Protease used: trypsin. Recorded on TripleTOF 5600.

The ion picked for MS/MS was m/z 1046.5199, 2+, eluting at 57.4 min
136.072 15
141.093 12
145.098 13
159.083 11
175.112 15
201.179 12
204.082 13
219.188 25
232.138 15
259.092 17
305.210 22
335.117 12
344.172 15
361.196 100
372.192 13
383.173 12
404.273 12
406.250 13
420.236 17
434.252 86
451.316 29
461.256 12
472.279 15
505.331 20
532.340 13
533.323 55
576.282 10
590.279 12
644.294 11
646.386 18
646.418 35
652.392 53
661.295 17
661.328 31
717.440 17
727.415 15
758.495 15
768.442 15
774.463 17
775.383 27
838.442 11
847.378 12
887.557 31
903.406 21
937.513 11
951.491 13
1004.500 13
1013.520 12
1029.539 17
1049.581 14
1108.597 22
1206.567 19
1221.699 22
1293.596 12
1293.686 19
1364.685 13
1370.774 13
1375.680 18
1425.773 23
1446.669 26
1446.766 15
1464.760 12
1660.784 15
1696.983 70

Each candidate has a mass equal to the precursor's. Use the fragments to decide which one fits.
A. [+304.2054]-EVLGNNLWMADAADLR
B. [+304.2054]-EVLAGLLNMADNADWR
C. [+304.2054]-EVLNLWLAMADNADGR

B, that is, [+304.2054]-EVLAGLLNMADNADWR. Matches among the b and y ions: 4 for A, 10 for B and 5 for C.

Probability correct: 99%
Identified fragments:
y2 +WR	361.20
y5 +NAD	661.30
y7 +AD	847.38
y13	1446.67
b1 +[+304.2054]-E	434.25
b2 +V	533.32
b3 +L	646.42
b4 +A	717.44
b5 +G	774.46
b6 +L	887.56
y2-NH3	344.17
a1	406.25
a2	505.33
intact tag	305.21
Further peaks fit a co-eluting peptide: [+304.2054]-SLFPPDFLFGVGTSAYQVEGAADIDGR [z=3] - y2 232.14, b3 652.39, b7 1108.60, y12 1293.60, b10 1425.77